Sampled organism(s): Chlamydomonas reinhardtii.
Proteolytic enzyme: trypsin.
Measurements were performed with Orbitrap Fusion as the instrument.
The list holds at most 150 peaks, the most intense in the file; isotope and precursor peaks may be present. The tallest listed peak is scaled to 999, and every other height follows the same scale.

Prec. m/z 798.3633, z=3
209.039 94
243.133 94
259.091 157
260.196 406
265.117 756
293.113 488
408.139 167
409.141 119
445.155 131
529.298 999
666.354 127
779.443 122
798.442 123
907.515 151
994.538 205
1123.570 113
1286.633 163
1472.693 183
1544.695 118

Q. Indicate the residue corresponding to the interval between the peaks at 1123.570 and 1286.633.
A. That is a gap of 163.063, so it matches tyrosine (Y) (residue mass 163.063).

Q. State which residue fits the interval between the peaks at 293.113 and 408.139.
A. Difference 115.026, in line with aspartate (D) (residue mass 115.027).

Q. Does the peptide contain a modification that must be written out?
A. No, none to report.

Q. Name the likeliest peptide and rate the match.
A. YEDAEELAADYESGALHPGDLK [99%]

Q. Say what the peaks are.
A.
ion	m/z
internal EL	243.133
internal EE	259.091
y2	260.196
a2	265.117
b2	293.113
b3	408.139
internal EDAE	445.155
y5	529.298
y6	666.354
y7	779.443
y10	994.538
y11	1123.570
y12	1286.633
y14	1472.693

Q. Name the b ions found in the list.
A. b2 and b3.

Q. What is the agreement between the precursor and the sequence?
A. The error is -1.1 ppm relative to the theoretical m/z of 798.3642.

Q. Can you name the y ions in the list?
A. y2, y5, y6, y7, y10, y11, y12 and y14.

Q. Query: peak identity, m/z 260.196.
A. The signal at m/z 260.196 corresponds to y2, namely the last 2 residues (LK), charge 1+.